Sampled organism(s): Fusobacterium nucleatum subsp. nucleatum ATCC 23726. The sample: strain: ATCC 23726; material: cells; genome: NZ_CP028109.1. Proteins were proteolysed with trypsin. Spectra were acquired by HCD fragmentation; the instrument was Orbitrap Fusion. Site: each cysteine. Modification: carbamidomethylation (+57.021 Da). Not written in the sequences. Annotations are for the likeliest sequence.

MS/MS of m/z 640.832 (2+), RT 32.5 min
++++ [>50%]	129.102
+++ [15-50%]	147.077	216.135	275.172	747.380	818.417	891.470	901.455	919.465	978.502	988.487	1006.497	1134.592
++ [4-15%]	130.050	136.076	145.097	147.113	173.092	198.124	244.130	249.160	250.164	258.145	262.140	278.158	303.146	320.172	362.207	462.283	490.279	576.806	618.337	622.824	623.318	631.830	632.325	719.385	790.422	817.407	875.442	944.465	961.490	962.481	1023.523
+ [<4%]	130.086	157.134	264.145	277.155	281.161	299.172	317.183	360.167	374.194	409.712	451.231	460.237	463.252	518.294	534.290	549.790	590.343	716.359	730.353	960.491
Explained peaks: 130.05 -> y1-NH3, 136.08 -> Y immonium, 145.10 -> internal AT-CO, 147.08 -> y1, 173.09 -> internal AT, 198.12 -> internal SK-H2O, 216.14 -> internal SK, 258.15 -> y2-NH3, 275.17 -> y2, 299.17 -> internal GIQ, 303.15 -> b2-NH3, 317.18 -> internal TSK, 320.17 -> b2, 360.17 -> b3-NH3, 362.21 -> y3, 374.19 -> b6^2, 409.71 -> b7^2, 451.23 -> b8-H2O^2, 460.24 -> b8^2, 462.28 -> a4, 463.25 -> y4, 490.28 -> b4, 534.29 -> y5, 590.34 -> a5, 618.34 -> b5, 631.83 -> p-H2O^2, 632.33 -> p-NH3^2, 719.39 -> a6, 730.35 -> b6-NH3, 747.38 -> b6, 790.42 -> a7, 818.42 -> b7, 891.47 -> a8, 901.46 -> b8-H2O, 919.47 -> b8, 944.47 -> y9-NH3, 961.49 -> y9, 978.50 -> a9, 988.49 -> b9-H2O, 1006.50 -> b9, 1134.59 -> b10
Peptide call: YRGIQEATSKQ
Certainty: very strong
Mods: none
Chemical formula: C54H89N17O19
Calculated mass: 1279.6521 Da
Intensity explained: 69%
From protein: VacJ-like protein (HMPREF0397_2113, D5RFX8)
Residues: 250-260
Measured neutral mass: 1279.649 Da
Order not shown by the fragments: Y1-R2, G3-I4